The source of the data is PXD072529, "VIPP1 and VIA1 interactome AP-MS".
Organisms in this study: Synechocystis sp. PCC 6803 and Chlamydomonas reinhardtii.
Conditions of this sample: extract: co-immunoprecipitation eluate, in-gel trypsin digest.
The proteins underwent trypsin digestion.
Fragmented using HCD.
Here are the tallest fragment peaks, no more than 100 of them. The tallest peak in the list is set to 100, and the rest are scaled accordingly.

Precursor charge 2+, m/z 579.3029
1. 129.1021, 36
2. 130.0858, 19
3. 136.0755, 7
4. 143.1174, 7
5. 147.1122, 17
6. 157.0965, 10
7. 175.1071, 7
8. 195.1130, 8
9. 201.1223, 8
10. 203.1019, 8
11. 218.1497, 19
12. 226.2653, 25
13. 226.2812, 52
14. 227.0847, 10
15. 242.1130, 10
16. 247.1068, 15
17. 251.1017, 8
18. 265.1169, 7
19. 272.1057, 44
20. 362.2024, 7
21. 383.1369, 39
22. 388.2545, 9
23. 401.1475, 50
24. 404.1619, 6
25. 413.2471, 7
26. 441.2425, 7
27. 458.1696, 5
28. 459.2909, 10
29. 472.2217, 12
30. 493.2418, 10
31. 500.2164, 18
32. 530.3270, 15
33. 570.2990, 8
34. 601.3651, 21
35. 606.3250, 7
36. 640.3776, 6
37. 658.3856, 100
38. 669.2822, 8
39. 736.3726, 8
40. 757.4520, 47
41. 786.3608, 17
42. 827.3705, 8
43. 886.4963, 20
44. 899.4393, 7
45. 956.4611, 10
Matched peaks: 129.1021: y1-18; 130.0858: y1-17; 147.1122: y1; 157.0965: int VG; 201.1223: y2-17; 218.1497: y2; 272.1057: b2; 383.1369: b3-18; 388.2545: y4; 401.1475: b3; 459.2909: y5; 472.2217: a4; 500.2164: b4; 530.3270: y6; 570.2990: parent-18(2+); 601.3651: y7; 658.3856: y8; 757.4520: y9; 827.3705: b9; 886.4963: y10
Peptide call: C[+39.9949]KEVGAAAGIAK (75%)